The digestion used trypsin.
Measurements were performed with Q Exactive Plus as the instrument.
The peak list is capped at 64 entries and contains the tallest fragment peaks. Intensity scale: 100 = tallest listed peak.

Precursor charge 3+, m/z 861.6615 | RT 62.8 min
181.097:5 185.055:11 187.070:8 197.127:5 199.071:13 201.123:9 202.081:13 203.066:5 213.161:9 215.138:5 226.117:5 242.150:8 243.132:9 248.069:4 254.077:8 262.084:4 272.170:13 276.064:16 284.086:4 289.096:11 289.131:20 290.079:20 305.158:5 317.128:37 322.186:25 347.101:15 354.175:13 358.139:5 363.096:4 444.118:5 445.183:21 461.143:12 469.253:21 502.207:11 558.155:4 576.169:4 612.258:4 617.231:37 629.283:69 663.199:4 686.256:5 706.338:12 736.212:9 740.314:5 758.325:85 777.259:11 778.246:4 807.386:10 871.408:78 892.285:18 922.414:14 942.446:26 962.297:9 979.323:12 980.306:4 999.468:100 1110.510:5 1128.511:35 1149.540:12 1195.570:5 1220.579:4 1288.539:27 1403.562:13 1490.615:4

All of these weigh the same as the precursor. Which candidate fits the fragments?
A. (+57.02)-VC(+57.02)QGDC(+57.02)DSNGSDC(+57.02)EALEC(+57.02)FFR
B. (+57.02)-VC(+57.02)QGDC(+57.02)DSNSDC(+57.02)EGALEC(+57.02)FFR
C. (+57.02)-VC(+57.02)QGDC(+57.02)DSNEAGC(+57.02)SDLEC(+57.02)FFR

B, peptide (+57.02)-VC(+57.02)QGDC(+57.02)DSNSDC(+57.02)EGALEC(+57.02)FFR. For the b and y ions, the match counts are 14 for A, 17 for B and 13 for C.

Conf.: 0.90
Annotation: y8 at 999.468 | y5 at 758.325 | y6 at 871.408 | y4 at 629.283 | b2 at 317.128 | b5 at 617.231 | y9 at 1128.511 | y10 at 1288.539 | y7 at 942.446 | y2 at 322.186 | b3 at 445.183 | y3 at 469.253 | a2 at 289.131 | int. C(+57.02)E at 290.079 | b7 at 892.285 | int. DC(+57.02) at 276.064 | int. C(+57.02)EG at 347.101 | int. SN at 202.081 | y11 at 1403.562 | b8 at 979.323 | int. C(+57.02)QGD at 461.143 | int. C(+57.02)Q at 289.096 | int. DS-H2O at 185.055 | b4 at 502.207 | b6 at 777.259 | b8-NH3 at 962.297 | int. LE at 243.132 | int. EG at 187.070 | int. GAL at 242.150 | int. DS at 203.066 | y2-NH3 at 305.158 | int. LE-CO at 215.138 | y5-H2O at 740.314 | int. DC(+57.02)-CO at 248.069 | int. C(+57.02)DS at 363.096 | y4-NH3 at 612.258 | int. C(+57.02)E-CO at 262.084